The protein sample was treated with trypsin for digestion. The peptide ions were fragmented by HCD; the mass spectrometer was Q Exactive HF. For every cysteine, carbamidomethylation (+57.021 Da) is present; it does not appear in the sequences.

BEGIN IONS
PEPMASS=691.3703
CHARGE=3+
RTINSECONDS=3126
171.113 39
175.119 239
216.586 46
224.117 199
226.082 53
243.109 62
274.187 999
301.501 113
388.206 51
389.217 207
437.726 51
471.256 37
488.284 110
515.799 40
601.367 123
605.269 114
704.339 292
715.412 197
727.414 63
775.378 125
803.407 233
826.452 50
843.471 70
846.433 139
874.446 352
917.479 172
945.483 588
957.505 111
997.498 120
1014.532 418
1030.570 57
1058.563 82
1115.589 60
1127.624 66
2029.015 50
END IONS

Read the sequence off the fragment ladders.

Precursor m/z 691.3703 at 3+ works out to 2071.089 Da neutral mass.

Stepping through the y ions from the C-terminus, beginning from water plus a proton (19.018):
y1 175.119: +156.101 = R
y2 274.187: +99.068 = V
y3 389.217: +115.030 = D
y4 488.284: +99.067 = V
y5 601.367: +113.083 = L/I
y6 715.412: +114.045 = N
y7 843.471: +128.059 = Q
y8 957.505: +114.034 = N
y9 1014.532: +57.027 = G
y10 1127.624: +113.092 = L/I
Taking the last y ion from MH+ leaves 944.47 = an open gap

Here is the b series, read from the N-terminus and starting from a proton (1.007):
b? 605.269: +604.262 = an open gap
b? 704.339: +99.070 = V
b? 803.407: +99.068 = V
b? 874.446: +71.039 = A
b? 945.483: +71.037 = A
b? 1058.563: +113.080 = L/I
b? 1115.589: +57.026 = G

Result: <gap 604.262>VVAALGNQNLVDVR, incomplete where a mass is shown. L stands for leucine or isoleucine, which have the same mass.

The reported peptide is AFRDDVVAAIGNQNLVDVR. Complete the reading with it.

604.262 = AFRDD (calculated 604.261)
Total: 2071.081 Da calculated, 2071.089 Da from the precursor.

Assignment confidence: very high
Annotated peaks: int. VA (171.113), y1 (175.119), int. NQ (243.109), y2 (274.187), y3 (389.217), b8^2 (437.726), y4-17 (471.256), y4 (488.284), y5 (601.367), b5 (605.269), b6 (704.339), y6 (715.412), b7 (803.407), y7-17 (826.452), y7 (843.471), b8 (874.446), b9 (945.483), y8 (957.505), y9-17 (997.498), y9 (1014.532), a10 (1030.570), b10 (1058.563), b11 (1115.589), y10 (1127.624)